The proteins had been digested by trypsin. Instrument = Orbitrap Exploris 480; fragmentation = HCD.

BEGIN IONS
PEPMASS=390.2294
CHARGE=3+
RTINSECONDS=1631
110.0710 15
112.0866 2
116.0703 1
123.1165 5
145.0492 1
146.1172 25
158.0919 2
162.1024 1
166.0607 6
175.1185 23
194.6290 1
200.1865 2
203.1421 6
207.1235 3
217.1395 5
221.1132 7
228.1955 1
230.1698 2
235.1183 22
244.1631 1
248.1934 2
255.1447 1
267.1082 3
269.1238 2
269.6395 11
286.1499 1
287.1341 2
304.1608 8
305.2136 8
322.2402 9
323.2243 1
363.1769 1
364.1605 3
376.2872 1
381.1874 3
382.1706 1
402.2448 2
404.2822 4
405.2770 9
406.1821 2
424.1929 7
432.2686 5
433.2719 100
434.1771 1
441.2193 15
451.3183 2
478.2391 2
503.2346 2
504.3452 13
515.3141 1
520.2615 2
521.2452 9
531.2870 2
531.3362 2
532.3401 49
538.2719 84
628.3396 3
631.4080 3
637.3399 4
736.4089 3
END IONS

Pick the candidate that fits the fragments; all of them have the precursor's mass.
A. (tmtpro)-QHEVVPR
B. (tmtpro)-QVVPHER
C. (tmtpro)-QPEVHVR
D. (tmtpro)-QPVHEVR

B = (tmtpro)-QVVPHER.

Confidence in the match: 0.99
Assigned peaks: 110.0710 [H immonium]; 112.0866 [R-NH3 immonium]; 158.0919 [y1-NH3]; 175.1185 [y1]; 207.1235 [int PH-CO]; 221.1132 [y3++]; 235.1183 [int PH]; 267.1082 [int HE]; 269.6395 [y4++]; 286.1499 [y2-H2O]; 287.1341 [y2-NH3]; 304.1608 [y2]; 305.2136 [cleaved tag]; 364.1605 [int PHE]; 405.2770 [a1]; 424.1929 [y3-NH3]; 433.2719 [b1]; 441.2193 [y3]; 504.3452 [a2]; 515.3141 [b2-NH3]; 520.2615 [y4-H2O]; 521.2452 [y4-NH3]; 532.3401 [b2]; 538.2719 [y4]; 631.4080 [b3]; 637.3399 [y5]; 736.4089 [y6]